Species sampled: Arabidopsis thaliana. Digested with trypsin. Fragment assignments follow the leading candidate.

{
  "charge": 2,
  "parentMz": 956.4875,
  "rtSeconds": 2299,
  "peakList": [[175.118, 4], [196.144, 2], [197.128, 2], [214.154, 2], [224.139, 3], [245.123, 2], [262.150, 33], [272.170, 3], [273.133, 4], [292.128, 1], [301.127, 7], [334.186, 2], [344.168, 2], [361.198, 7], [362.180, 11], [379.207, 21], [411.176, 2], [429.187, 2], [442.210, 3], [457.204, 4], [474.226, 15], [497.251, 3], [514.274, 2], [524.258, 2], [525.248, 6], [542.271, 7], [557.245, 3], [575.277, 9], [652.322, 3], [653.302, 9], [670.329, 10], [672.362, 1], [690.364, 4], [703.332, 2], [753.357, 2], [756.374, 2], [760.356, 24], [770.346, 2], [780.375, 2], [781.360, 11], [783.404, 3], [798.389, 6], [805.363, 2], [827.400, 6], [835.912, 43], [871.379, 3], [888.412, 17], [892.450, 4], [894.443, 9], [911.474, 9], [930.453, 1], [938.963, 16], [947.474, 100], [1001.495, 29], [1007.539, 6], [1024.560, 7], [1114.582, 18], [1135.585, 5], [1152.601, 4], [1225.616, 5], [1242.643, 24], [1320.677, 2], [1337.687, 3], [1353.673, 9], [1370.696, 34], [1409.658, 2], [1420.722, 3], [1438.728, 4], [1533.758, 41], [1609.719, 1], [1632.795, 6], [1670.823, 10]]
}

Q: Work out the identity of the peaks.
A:
175.12  y1
214.15  a2
224.14  b2-18
245.12  y2-17
262.15  y2
273.13  internal HY-28
292.13  internal YQ
301.13  internal HY
361.20  b3-18
362.18  b3-17
379.21  b3
429.19  internal HYQ
457.20  y4-17
474.23  y4
514.27  a4
524.26  b4-18
525.25  b4-17
542.27  b4
557.25  internal HYQQ
575.28  y5
652.32  b5-18
653.30  b5-17
670.33  b5
703.33  y6
760.36  y7
780.38  b6-18
781.36  b6-17
798.39  b6
827.40  y14-17^2
835.91  y14^2
871.38  y8-17
888.41  y8
892.45  y15^2
894.44  b7-17
911.47  b7
947.47  precursor-18^2
1001.50  y9
1007.54  b8-17
1024.56  b8
1114.58  y10
1135.59  b9-17
1152.60  b9
1225.62  y11-17
1242.64  y11
1320.68  b11-17
1337.69  b11
1353.67  y12-17
1370.70  y12
1420.72  b12-18
1438.73  b12
1533.76  y13
1632.80  b14-18
1670.82  y14

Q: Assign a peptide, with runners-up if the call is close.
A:
- QLHYQQILQGQTPDSR [confident]

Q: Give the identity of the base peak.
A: The signal at m/z 947.474 is annotated precursor-18^2: the whole peptide after loss of water.

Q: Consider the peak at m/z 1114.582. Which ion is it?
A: That's y10 at m/z 1114.582, in other words the last 10 residues (ILQGQTPDSR), charge 1+.